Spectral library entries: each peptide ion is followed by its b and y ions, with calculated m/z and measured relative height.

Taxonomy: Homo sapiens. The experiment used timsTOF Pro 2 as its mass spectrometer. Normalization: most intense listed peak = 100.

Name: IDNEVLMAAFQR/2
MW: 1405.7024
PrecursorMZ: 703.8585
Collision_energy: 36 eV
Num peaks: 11
229.118 58 b2
472.204 100 b4
521.283 90 y4
571.272 65 b5
592.320 55 y5
684.356 29 b6
723.361 81 y6
836.445 53 y7
935.513 57 y8
957.471 39 b9
1064.556 42 y9

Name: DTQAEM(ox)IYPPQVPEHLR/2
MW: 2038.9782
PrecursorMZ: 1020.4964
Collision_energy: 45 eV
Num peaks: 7
651.357 100 y5
692.256 89 b6
968.403 59 b8
975.537 60 y8
1065.456 34 b9
1072.590 65 y9
1235.653 63 y10

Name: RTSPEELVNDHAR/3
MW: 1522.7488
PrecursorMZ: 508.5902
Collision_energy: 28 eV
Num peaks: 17
246.156 52 y2
345.188 43 b3
350.667 56 b6²⁺
356.180 73 y6²⁺
383.215 78 y3
498.242 42 y4
571.278 99 b10²⁺
571.283 60 b5
612.285 100 y5
639.807 67 b11²⁺
700.326 87 b6
711.353 42 y6
813.410 58 b7
824.437 55 y7
912.479 20 b8
1082.522 49 y9
1141.548 49 b10

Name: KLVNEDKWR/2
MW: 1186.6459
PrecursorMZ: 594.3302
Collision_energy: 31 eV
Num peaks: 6
489.293 95 y3
604.320 55 y4
699.367 58 b6
847.406 68 y6
946.474 100 y7
1013.541 69 b8

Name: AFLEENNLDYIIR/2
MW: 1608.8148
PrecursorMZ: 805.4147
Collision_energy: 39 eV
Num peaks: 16
288.203 63 y2
332.197 40 b3
401.287 69 y3
461.239 45 b4
564.350 35 y4
590.282 54 b5
679.377 77 y5
704.325 36 b6
792.461 30 y6
818.368 56 b7
906.504 63 y7
1020.547 100 y8
1149.590 30 y9
1209.542 52 b10
1278.632 72 y10
1391.717 27 y11

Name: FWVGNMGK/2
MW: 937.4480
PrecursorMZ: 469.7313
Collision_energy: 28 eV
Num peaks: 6
334.155 21 b2
335.175 66 y3
449.218 60 y4
506.239 100 y5
605.308 97 y6
791.387 42 y7

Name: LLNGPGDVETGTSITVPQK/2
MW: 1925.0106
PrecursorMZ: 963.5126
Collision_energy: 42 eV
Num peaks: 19
372.224 98 y3
398.240 52 b4
471.293 66 y4
572.340 100 y5
667.341 48 b7
766.409 45 b8
772.456 24 y7
873.504 43 y8
895.452 42 b9
930.525 46 y9
996.500 52 b10
1031.573 45 y10
1160.616 54 y11
1259.684 5 y12
1354.685 24 b14
1374.711 28 y13
1455.733 58 b15
1554.801 18 b16
1585.807 25 y16

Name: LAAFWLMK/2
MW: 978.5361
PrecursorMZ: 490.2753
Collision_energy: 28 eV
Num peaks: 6
256.166 44 b3
278.153 47 y2
589.313 35 b5
724.385 100 y5
795.422 50 y6
866.459 35 y7

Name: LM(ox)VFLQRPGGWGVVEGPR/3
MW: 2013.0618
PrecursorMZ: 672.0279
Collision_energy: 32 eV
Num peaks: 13
261.127 49 b2
329.193 51 y3
507.262 66 y10²⁺
555.788 84 y11²⁺
558.305 43 b10²⁺
620.348 41 b5
633.839 100 y12²⁺
679.856 74 b12²⁺
754.410 49 y14²⁺
827.944 97 y15²⁺
877.478 49 y16²⁺
950.996 47 y17²⁺
1110.569 35 y11

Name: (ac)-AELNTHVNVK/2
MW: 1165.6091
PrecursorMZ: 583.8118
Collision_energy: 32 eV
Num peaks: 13
356.182 45 b3
360.224 89 y3
459.293 100 y4
470.225 66 b4
571.272 27 b5
596.352 63 y5
697.399 81 y6
807.400 81 b7
811.442 55 y7
921.442 31 b8
924.526 93 y8
1020.511 90 b9
1053.569 73 y9

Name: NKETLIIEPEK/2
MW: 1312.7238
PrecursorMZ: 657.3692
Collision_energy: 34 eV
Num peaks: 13
372.188 51 b3
373.208 100 y3
473.235 47 b4
502.251 74 y4
586.320 48 b5
615.335 58 y5
699.404 30 b6
728.419 23 y6
812.488 57 b7
841.503 38 y7
941.530 78 b8
942.551 37 y8
1071.593 32 y9

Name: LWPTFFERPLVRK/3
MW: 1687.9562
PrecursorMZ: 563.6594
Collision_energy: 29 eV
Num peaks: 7
300.171 14 b2
384.764 26 y6²⁺
596.353 21 y9²⁺
612.419 8 y5
646.877 16 y10²⁺
695.404 100 y11²⁺
788.443 19 y12²⁺

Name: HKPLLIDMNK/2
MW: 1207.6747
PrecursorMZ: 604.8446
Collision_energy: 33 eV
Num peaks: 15
261.156 11 y2
266.161 44 b2
392.196 23 y3
476.298 19 b4
507.223 42 y4
589.382 16 b5
620.307 19 y5
702.466 27 b6
733.391 27 y6
817.493 11 b7
846.475 17 y7
943.528 100 y8
948.534 17 b8
1062.576 8 b9
1071.623 12 y9

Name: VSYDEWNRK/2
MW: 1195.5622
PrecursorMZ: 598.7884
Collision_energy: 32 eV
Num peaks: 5
603.336 93 y4
732.379 100 y5
1010.469 80 y7
1050.464 63 b8
1097.501 72 y8